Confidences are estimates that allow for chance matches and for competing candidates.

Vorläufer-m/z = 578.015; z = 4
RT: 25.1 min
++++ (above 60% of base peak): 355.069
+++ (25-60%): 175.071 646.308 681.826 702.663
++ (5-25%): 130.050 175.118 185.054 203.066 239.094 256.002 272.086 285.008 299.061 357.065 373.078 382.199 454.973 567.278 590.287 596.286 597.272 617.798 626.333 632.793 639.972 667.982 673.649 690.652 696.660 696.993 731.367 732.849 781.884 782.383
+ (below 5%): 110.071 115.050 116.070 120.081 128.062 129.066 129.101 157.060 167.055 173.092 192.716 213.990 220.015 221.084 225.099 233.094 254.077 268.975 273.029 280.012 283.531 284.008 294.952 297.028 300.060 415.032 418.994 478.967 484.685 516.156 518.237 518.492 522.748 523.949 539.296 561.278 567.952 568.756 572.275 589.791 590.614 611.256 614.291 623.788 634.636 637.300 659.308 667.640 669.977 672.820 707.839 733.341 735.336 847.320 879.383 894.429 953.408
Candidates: {"DSSTMSHTVAGGGSGDHSHQVRV": 0.90}
Modified residues: none
Theoretical neutral mass: 2308.0251 Da
Matched intensity: 13%
Source protein: Protein kinase C iota type (PRKCI, P41743)
Location: 6-28
Order not fixed by the main ion series: D1-S2, S3-M5, S6-H7, V9-G12, S14-V23
Ion assignments: 110.071 [immonium H] | 175.071 [a2] | 185.054 [b2-H2O] | 203.066 [b2] | 272.086 [b3-H2O] | 561.278 [y10++] | 589.791 [y11++] | 782.383 [y16++] | 847.320 [b8] | 894.429 [y18++]

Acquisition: Organism: Homo sapiens. Fragmentation mode: HCD.